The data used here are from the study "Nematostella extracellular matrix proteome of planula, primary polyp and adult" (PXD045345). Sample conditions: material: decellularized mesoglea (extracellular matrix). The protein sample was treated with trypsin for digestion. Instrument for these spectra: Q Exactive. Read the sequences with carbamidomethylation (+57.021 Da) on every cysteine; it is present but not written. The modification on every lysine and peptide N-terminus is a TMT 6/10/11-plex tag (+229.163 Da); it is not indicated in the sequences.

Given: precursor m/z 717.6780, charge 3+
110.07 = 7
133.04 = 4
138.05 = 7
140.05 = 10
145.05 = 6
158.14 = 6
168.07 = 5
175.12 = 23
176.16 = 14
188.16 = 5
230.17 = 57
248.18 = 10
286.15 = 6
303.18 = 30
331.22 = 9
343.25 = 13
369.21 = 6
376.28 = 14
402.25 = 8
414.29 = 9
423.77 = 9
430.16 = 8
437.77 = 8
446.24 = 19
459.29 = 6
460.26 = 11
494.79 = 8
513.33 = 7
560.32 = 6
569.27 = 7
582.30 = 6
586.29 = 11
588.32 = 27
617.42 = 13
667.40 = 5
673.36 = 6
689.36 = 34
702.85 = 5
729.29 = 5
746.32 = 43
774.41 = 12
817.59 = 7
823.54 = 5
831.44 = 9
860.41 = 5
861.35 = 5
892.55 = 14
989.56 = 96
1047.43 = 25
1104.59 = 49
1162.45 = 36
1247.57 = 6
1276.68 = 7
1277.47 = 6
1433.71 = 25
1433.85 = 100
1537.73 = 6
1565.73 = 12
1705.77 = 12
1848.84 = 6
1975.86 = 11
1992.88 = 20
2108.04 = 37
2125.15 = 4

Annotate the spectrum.
175.12 (y_1 +R), 303.18 (y_2 +Q), 586.29 (y_5 +PGE), 746.32 (y_6 +C), 861.35 (y_7 +D), 1047.43 (y_8 +W), 1162.45 (y_9 +D), 1277.47 (y_10 +N(+0.98)), 1705.77 (y_12 +KA), 331.22 (b_1 +T), 446.24 (b_2 +D), 402.25 (b_3^2 +K), 437.77 (b_4^2 +A), 989.56 (b_5 +N(+0.98)), 1104.59 (b_6 +D), 1565.73 (b_9 +WDC), 860.41 (b_11^2 +PG), 1848.84 (b_12 +E), 286.15 (y_2-17), 569.27 (y_5-17), 729.29 (y_6-17), 1537.73 (a_9), 133.04 (immonium C(cam)), 230.17 (intact tag)

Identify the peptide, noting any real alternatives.
TDKAN(+0.98)DWDCPGEQR (near certain, 99%)

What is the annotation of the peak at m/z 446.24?
m/z: 446.24 | Ion: b_2 | Description: the first 2 residues (TD), charge 1+

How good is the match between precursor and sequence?
The expected m/z is 717.6774, making the error +0.8 ppm.